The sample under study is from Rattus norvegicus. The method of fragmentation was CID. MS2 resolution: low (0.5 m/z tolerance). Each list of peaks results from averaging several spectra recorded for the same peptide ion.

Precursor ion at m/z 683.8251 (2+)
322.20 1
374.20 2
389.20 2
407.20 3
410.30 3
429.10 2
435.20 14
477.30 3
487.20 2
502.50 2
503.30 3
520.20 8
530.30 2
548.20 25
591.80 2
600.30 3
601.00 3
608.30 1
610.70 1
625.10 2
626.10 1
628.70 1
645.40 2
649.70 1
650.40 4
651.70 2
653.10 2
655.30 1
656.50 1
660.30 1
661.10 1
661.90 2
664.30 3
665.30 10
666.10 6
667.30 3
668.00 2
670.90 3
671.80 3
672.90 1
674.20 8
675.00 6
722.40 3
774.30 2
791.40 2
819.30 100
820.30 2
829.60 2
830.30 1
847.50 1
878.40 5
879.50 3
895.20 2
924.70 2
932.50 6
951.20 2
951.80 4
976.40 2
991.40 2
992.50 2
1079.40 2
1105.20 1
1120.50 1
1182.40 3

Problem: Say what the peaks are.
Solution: 477.30 y4, 665.30 y6 +GM, 722.40 y7 +G, 819.30 y8 +P, 410.30 y8++, 932.50 y9 +L, 1182.40 y11 +CF, 435.20 b4, 548.20 b5 +L, 530.30 b5-H2O, 407.20 a4, 520.20 a5, 820.30 y8 M+1

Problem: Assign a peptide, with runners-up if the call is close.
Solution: IACFLPGGMNGMR (99%)

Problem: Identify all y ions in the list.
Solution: y4, y6, y7, y8, y9 and y11.

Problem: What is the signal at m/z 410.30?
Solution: The annotation at m/z 410.30 is y8++, which stands for the last 8 residues (PGGMNGMR), charge 2+.

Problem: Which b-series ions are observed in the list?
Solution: b4 and b5.

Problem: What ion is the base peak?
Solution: You are looking at y8 at m/z 819.30, which corresponds to the last 8 residues (PGGMNGMR), charge 1+.